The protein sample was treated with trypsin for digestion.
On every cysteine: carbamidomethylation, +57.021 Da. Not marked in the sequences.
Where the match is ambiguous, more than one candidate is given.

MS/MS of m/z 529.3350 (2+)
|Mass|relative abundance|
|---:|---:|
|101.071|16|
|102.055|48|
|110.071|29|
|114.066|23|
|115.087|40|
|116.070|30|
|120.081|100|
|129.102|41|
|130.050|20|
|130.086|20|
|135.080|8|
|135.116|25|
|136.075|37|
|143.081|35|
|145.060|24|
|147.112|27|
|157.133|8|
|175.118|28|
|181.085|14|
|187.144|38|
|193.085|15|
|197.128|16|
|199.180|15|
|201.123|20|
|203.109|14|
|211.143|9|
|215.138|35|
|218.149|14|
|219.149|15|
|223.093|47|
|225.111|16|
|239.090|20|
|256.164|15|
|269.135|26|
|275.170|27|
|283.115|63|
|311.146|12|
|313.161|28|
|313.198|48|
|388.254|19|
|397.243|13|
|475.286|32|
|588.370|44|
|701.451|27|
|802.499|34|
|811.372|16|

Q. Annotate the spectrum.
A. 115.087 -> a2 | 129.102 -> y1-H2O | 130.086 -> y1-NH3 | 143.081 -> b2 | 147.112 -> y1 | 201.123 -> y2-NH3 | 218.149 -> y2 | 256.164 -> b3 | 275.170 -> y3 | 388.254 -> y4 | 475.286 -> y5 | 588.370 -> y6 | 701.451 -> y7 | 802.499 -> y8

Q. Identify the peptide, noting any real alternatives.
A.
1) AALTILSLGAK 99%

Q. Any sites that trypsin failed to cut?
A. Zero.

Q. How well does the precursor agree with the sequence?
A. The expected m/z is 529.3344, making the error +1.1 ppm.

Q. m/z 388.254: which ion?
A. The m/z 388.254 peak is y4, meaning the last 4 residues (LGAK), charge 1+.

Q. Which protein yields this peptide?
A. Serine protease inhibitor A3L (Serpina3l, P05544), residues 78 to 88.